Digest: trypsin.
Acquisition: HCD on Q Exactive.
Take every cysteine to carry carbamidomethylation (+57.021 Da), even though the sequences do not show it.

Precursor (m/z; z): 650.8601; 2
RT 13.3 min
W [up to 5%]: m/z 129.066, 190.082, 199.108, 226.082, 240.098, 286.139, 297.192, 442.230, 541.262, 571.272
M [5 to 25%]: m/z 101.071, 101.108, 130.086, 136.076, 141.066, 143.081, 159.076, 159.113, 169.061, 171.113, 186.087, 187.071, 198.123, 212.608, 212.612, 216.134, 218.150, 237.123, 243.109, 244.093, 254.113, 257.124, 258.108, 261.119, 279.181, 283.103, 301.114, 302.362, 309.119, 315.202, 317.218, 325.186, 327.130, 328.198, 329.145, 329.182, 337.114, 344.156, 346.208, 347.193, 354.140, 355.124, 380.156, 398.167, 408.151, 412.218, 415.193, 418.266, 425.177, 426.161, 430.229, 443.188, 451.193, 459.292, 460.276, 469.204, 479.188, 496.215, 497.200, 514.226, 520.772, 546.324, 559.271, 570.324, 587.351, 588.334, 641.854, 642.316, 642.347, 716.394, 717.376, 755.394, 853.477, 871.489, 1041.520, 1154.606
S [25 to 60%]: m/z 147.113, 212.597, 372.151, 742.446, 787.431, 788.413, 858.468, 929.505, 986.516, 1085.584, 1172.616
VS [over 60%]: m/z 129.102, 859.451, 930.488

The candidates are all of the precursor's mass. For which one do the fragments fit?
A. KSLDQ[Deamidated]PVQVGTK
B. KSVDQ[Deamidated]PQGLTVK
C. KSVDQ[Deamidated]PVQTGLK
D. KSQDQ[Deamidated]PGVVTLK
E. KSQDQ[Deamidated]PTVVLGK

Option C, KSVDQ[Deamidated]PVQTGLK. b and y ions with a match: 5 for A, 11 for B, 17 for C, 6 for D and 6 for E.

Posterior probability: 0.99
What each peak is:
ion	m/z
Q immonium	101.071
a1	101.108
y1-H2O	129.102
y1-NH3	130.086
y1	147.113
b2-H2O	198.123
b2-NH3	199.108
b2	216.134
b3-H2O	297.192
b3	315.202
y3	317.218
int(PVQ)	325.186
int(VQT)	329.182
b4-H2O	412.218
y4	418.266
b4	430.229
b8++	442.230
b5-H2O	541.262
y5	546.324
b5	559.271
prec-H2O++	641.854
prec-NH3++	642.347
y7	742.446
b7	755.394
y8-H2O	853.477
y8	871.489
y9	986.516
b10	1041.520
y10	1085.584
b11	1154.606
y11	1172.616